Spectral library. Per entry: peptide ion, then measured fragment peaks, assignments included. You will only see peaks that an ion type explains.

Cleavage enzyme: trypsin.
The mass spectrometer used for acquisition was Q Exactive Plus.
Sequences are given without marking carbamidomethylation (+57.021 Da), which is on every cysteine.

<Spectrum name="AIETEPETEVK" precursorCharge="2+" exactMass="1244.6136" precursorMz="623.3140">
<x>86.097 102.055 129.102 130.086 147.113 157.133 185.128 213.086 227.103 231.097 243.134 246.181 314.172 328.147 351.687 357.214 375.222 397.207 415.218 457.192 476.271 526.245 556.263 605.315 614.308 702.366 813.395 831.411 932.457 1043.492 1061.501</x>
<I>47 12 5 2 8 100 44 10 4 6 2 5 8 3 13 1 4 7 4 8 9 2 5 4 2 76 5 11 30 11 38</I>
<ann>"imm(L/I)" "imm(E)" "y1-18" "y1-17" "y1" "a2" "b2" "int(ET-18)" "int(EP)" "int(ET)" "int(IE)" "y2" "b3" "int(TEP)" "y6^2+" "y3-18" "y3" "b4-18" "b4" "int(ETEP)" "y4" "b5-18" "int(PETEV)" "y5" "precursor-18^2+" "y6" "y7-18" "y7" "y8" "y9-18" "y9"</ann>
</Spectrum>
Assignment confidence: almost certain, 99%

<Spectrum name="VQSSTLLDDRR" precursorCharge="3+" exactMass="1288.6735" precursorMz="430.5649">
<x>101.071 166.113 175.119 211.108 223.627 228.134 331.219 394.225 444.748 488.263 522.779 531.780 586.804 587.299 595.808</x>
<I>11 6 32 20 12 18 27 5 5 11 8 100 11 42 31</I>
<ann>"imm(Q)" "y2^2+" "y1" "b2-17" "y3^2+" "b2" "y2" "y6^2+" "y7^2+" "y8^2+" "y9-18^2+" "y9^2+" "y10-18^2+" "y10-17^2+" "y10^2+"</ann>
</Spectrum>
Assignment confidence: almost certain, 99%